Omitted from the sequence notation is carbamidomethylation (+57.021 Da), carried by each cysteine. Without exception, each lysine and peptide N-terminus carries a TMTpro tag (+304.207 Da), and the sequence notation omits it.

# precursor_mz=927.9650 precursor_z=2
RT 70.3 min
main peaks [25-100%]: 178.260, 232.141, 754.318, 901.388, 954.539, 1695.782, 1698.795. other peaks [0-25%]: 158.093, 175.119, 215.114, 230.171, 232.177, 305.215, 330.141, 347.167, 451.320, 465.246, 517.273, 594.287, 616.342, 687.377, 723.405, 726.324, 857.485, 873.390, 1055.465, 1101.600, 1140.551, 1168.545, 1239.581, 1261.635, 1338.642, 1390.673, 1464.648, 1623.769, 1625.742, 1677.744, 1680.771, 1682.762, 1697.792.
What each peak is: 158.093 y1-NH3, 175.119 y1, 215.114 y2-NH3, 232.141 y2, 305.215 whole tag, 330.141 y3-NH3, 347.167 y3, 465.246 b1, 517.273 y5, 594.287 b2, 616.342 y6, 687.377 y7, 726.324 a3, 754.318 b3, 857.485 y9, 873.390 a4, 901.388 b4, 954.539 y10, 1055.465 b6, 1101.600 y11, 1140.551 a7, 1168.545 b7, 1239.581 b8, 1261.635 y12, 1338.642 b9, 1390.673 y13, 1623.769 b12
Candidate: CECFPGLAVGLDGR (confident)
Modified residues: only the fixed ones; Formula: C73[13C]7H128N20[15N]2O24S2; Monoisotopic mass: 1853.9089 Da; Observed mass: 1853.915 Da; Residues whose order the peaks leave open: G10-L11

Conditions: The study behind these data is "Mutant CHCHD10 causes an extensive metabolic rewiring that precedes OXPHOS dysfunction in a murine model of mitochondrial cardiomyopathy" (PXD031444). Taxonomy: Mus musculus. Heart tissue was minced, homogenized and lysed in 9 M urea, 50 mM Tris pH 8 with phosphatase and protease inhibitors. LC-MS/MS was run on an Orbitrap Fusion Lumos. Recorded for this sample: material: heart. Proteolysis: trypsin. For these measurements the instrument was Orbitrap Fusion Lumos and fragmentation was done by HCD.